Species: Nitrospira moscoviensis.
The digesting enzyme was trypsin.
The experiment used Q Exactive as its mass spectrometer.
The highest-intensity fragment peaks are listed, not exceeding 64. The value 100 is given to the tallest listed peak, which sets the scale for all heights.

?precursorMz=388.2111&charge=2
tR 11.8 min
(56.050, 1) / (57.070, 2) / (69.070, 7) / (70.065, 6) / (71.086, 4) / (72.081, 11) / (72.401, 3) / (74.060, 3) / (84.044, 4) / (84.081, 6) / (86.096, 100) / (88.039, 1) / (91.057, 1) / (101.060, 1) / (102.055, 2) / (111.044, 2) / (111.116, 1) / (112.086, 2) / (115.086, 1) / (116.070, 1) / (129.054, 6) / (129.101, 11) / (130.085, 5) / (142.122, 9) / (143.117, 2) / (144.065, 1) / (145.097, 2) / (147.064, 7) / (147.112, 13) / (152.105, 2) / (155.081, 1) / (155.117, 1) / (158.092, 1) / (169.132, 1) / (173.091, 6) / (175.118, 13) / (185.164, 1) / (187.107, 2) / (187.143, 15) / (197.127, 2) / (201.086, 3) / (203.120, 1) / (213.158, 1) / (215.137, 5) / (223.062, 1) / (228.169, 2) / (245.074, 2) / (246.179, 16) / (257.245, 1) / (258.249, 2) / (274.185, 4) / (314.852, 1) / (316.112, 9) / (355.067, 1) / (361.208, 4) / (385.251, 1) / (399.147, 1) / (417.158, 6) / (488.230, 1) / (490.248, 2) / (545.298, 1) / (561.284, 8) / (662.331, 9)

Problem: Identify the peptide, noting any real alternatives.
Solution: ITAEDVK
Certainty: 99%

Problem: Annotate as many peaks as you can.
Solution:
72.081: V immonium
74.060: T immonium
84.044: E-H2O immonium
84.081: K-NH3 immonium
86.096: L/I immonium
88.039: D immonium
102.055: E immonium
129.101: y1-H2O
130.085: y1-NH3
145.097: TA-CO internal
147.112: y1
155.081: TA-H2O internal
173.091: TA internal
187.143: a2
197.127: b2-H2O
201.086: AE internal
215.137: b2
228.169: y2-H2O
245.074: ED internal
246.179: y2
316.112: AED internal
361.208: y3
417.158: TAED internal
490.248: y4
561.284: y5
662.331: y6

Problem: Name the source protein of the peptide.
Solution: Dihydrolipoamide acetyltransferase component of pyruvate dehydrogenase complex (aceF, A0A0K2GHK3), residues 175 to 181.

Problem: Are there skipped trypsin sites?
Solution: No missed cleavages.